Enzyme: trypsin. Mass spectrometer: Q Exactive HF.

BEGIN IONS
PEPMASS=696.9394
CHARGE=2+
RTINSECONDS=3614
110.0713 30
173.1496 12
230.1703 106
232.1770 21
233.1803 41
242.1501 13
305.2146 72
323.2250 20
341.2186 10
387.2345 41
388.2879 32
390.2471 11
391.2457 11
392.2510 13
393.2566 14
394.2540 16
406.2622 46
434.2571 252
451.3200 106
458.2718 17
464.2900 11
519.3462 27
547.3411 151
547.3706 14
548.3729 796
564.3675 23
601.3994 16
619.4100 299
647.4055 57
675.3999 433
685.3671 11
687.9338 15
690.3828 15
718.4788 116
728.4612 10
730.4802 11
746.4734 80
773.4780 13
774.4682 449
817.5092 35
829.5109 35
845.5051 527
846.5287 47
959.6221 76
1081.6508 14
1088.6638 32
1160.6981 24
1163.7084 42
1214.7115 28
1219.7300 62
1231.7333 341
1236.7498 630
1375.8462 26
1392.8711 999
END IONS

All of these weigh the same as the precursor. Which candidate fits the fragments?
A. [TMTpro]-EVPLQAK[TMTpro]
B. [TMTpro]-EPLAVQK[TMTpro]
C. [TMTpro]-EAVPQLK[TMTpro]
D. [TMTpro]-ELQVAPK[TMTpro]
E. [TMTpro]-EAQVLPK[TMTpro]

Answer: D

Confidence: high
Peak identities: internal LQ 242.15; cleaved tag 305.21; internal LQV 341.22; a1 406.26; b1 434.26; y1 451.32; a2 519.35; b2 547.34; y2 548.37; y3-H2O 601.40; y3 619.41; a3 647.41; b3 675.40; precursor-H2O(2+) 687.93; y4 718.48; a4 746.47; b4 774.47; a5 817.51; y5-NH3 829.51; b5 845.51; y5 846.53; y6 959.62; precursor 1392.87